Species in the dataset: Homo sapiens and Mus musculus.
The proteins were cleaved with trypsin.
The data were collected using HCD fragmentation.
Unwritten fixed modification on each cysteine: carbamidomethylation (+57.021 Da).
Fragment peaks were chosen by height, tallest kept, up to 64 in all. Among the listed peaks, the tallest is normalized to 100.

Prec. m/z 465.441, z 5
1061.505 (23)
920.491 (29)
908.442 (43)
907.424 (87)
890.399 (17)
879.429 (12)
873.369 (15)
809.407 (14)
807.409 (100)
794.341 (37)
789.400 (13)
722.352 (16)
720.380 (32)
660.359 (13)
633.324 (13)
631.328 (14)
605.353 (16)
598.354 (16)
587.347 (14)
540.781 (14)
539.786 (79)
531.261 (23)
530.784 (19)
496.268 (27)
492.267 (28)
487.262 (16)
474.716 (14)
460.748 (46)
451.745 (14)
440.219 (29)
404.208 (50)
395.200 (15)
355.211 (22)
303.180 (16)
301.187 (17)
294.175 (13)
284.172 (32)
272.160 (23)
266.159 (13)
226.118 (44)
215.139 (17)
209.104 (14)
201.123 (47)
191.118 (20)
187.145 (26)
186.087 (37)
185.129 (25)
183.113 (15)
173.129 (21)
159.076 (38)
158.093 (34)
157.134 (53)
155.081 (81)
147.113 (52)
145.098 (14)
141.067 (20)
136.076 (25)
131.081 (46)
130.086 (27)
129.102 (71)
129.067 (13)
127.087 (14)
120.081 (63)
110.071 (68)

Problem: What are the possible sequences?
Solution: NAAGHLDDLPGALSALSDLHAHK, 99%

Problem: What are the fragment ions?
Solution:
147.11  y1
284.17  y2
355.21  y3
492.27  y4
605.35  y5
303.18  y5^2
720.38  y6
807.41  y7
404.21  y7^2
920.49  y8
460.75  y8^2
496.27  y9^2
539.79  y10^2
660.36  y13^2
186.09  b2
794.34  b8
907.42  b9
1061.51  b11
531.26  b11^2
129.10  y1-18
130.09  y1-17
266.16  y2-18
789.40  y7-18
395.20  y7-18^2
451.75  y8-18^2
487.26  y9-18^2
530.78  y10-18^2
890.40  b9-17
158.09  a2
879.43  a9
127.09  internal-PG-28
129.07  internal-AG
131.08  internal-SA-28
141.07  internal-SA-18
155.08  internal-PG
157.13  internal-AL-28
159.08  internal-SA
173.13  internal-LS-28
183.11  internal-LS-18
185.13  internal-AL
201.12  internal-LS
209.10  internal-HA
226.12  internal-PGA
272.16  internal-ALS
110.07  immonium H